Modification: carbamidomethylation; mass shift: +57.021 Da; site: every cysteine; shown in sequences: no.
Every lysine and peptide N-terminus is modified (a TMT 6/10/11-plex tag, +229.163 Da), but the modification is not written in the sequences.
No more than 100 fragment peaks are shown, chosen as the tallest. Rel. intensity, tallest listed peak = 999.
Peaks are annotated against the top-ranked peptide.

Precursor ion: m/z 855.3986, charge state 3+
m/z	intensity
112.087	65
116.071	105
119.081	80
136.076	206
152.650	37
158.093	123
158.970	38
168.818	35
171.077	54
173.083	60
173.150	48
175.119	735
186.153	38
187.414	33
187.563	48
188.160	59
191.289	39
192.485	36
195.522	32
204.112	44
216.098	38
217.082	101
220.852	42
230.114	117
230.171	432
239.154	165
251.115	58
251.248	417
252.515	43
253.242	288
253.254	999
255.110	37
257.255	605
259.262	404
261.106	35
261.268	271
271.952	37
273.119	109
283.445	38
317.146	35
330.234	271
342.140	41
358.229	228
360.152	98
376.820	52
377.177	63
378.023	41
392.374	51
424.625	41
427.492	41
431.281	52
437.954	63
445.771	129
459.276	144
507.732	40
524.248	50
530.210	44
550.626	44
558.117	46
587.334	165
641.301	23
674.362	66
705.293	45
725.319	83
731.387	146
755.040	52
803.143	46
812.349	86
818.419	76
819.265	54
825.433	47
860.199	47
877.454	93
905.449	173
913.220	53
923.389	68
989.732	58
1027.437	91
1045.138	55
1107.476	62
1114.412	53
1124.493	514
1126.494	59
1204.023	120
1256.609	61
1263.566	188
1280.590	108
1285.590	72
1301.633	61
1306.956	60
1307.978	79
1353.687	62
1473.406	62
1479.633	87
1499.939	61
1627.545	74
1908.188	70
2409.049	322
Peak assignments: 175.119 = y1+, 1124.493 = y10+, 230.171 = intact tag, 330.234 = a1+, 358.229 = b1+, 136.076 = immonium Y, 1263.566 = y11-NH3+, 905.449 = b7+, 587.334 = b3+, 731.387 = b5+, 459.276 = b2+, 158.093 = y1-NH3+, 273.119 = y2-NH3+, 1280.590 = y11+, 360.152 = y3-NH3+, 877.454 = a7+, 1027.437 = y9+, 1479.633 = y13-NH3+, 812.349 = y7+, 725.319 = y6+, 818.419 = b6+, 923.389 = y8-NH3+, 674.362 = b4+, 112.087 = immonium R-NH3, 377.177 = y3+, 1107.476 = y10-NH3+, 431.281 = a2+, 524.248 = y4+, 317.146 = TQS internal
Sequence: QTQSGSSYSERPSQSNSFSDR (prob. 99%)
Theoretical neutral mass: 2563.1738 Da; Error: +0.1 ppm; Matched intensity: 40%; Backbone bonds with an ion: 15 of 20; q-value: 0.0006; From protein: Uncharacterized protein (MGAL_10B006584, A0A8B6BZ76); Residues whose order the peaks leave open: Y8-E10, S13-Q14, N16-S17, S19-D20

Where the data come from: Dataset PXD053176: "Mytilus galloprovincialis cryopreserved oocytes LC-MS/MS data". Derived from Mytilus galloprovincialis. Proteins were subjected to digestion with trypsin. Acquisition instrument: LTQ Orbitrap Elite.